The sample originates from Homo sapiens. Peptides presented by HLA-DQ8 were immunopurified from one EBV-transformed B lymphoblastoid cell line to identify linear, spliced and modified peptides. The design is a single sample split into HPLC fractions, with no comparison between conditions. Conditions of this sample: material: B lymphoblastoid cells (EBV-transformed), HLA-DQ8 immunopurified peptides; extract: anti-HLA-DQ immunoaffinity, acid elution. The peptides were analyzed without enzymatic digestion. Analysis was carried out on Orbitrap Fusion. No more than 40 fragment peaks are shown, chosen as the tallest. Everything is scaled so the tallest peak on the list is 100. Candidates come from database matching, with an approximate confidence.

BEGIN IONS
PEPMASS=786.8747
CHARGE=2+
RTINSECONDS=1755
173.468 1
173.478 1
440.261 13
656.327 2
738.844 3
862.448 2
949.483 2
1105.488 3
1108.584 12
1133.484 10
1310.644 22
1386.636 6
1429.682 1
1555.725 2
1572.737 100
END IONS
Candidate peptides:
1) FDSDAASPRGEPRAP (90%)
Modifications: none | Precursor mass error: +1.3 ppm | Intensity explained: 95% | Source protein: HLA class I histocompatibility antigen, C alpha chain (HLA-C, P10321) | Position in protein: 60-74 | Measured neutral mass: 1571.735 Da | Order not shown by the fragments: F1-D2, S3-D4, A5-E11, P12-R13, A14-P15
Identified fragments: y4 at 440.261, y11 at 1108.584, y13 at 1310.644, b11 at 1133.484, b13 at 1386.636, y8-17 at 862.448, y9-17 at 949.483, a11 at 1105.488, p at 1572.737